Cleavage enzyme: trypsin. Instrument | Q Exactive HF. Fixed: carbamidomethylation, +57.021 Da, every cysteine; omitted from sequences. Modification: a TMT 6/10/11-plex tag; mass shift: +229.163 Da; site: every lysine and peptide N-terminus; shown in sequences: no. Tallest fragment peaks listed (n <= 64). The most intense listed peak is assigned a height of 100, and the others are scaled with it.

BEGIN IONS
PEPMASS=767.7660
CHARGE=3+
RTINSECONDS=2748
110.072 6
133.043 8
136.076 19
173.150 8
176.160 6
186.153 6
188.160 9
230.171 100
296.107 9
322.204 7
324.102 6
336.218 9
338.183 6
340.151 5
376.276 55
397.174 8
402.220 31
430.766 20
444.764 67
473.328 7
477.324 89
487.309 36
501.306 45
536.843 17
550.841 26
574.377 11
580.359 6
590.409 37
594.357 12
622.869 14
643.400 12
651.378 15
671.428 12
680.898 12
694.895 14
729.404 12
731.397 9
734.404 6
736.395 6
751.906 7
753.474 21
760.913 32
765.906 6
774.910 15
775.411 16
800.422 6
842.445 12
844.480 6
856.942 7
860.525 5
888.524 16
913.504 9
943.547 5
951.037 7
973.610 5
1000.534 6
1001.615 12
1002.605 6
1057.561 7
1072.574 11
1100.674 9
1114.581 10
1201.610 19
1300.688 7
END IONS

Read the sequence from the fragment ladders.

Precursor neutral mass is 2300.276 Da (m/z 767.7660, charge state 3+).

y series, C-terminal end first, starting from the mass of water plus a proton (19.018):
y1 376.276: +357.258 = K(+229.16)
y2 477.324: +101.048 = T
y3 590.409: +113.085 = L/I
y4 753.474: +163.065 = Y
y5 913.504: +160.030 = C(+57.02)
y6 1000.534: +87.030 = S
y7 1057.561: +57.027 = G
y8 1114.581: +57.020 = G
y9 1201.610: +87.029 = S
y10 1300.688: +99.078 = V
Final y -> MH+: 1000.60 = a gap, left open

The b series goes from the N-terminus, and its starting value is a proton (1.007):
b2 402.220: +401.213 = possibly D + G, after taking off the terminal +229.16 (order not shown)
b4 888.524: +486.304 = possibly E + K(+229.16) (order not shown)
b6 1100.674: +212.150 = possibly L/I + V (order not shown)

Across the two ladders, b 888.524 to the complement of y 1300.688: 113.08 = L/I

Putting the steps together: [401.213][486.304]LVSGGSCYLTK. This is not a full sequence. L = Leu or Ile.

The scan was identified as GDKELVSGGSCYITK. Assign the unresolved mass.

- [TMT6plex]-GD: calculated 401.211, observed 401.213
- K[TMT6plex]E: calculated 486.300, observed 486.304
Total: 2300.265 Da calculated, 2300.276 Da from the precursor.

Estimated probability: 0.99
Peak annotations: {"y1": 376.28, "y2": 477.32, "y3": 590.41, "y4": 753.47, "y5": 913.50, "y6": 1000.53, "y7": 1057.56, "y8": 1114.58, "y9": 1201.61, "y10": 1300.69, "b2": 402.22, "b4": 888.52, "b4++": 444.76, "b5++": 501.31, "b6": 1100.67, "b6++": 550.84, "b7++": 594.36, "b8++": 622.87, "b9++": 651.38, "b10++": 694.90, "b11++": 774.91, "b11-H2O++": 765.91, "a4": 860.53, "internal CY-CO": 296.11, "internal CY": 324.10, "internal KE": 487.31, "imm C(cam)": 133.04, "imm Y": 136.08, "whole tag": 230.17, "b11++ isotope": 775.41}